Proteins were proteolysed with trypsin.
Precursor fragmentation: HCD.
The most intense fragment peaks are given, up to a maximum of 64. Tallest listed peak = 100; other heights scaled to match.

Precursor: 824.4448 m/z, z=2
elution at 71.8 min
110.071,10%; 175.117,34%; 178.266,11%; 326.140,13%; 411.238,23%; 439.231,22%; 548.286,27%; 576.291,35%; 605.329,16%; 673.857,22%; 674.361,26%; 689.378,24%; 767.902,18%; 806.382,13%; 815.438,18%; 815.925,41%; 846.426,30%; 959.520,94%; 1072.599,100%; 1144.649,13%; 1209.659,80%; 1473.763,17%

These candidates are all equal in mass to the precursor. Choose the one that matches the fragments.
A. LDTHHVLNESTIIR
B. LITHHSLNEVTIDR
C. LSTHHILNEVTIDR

C fits best. Matched b and y ions by option: 3 for A, 6 for B and 12 for C.

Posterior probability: 99%
Identified fragments: 1072.599 y9 | 959.520 y8 | 1209.659 y10 | 815.925 prec-NH3 2+ | 576.291 b5 | 175.117 y1 | 846.426 y7 | 674.361 y11 2+ 13C | 689.378 b6 | 411.238 a4 | 673.857 y11 2+ | 439.231 b4 | 815.438 prec-H2O 2+ | 767.902 y13 2+ | 1473.763 b13 | 605.329 y10 2+ | 110.071 Imm-H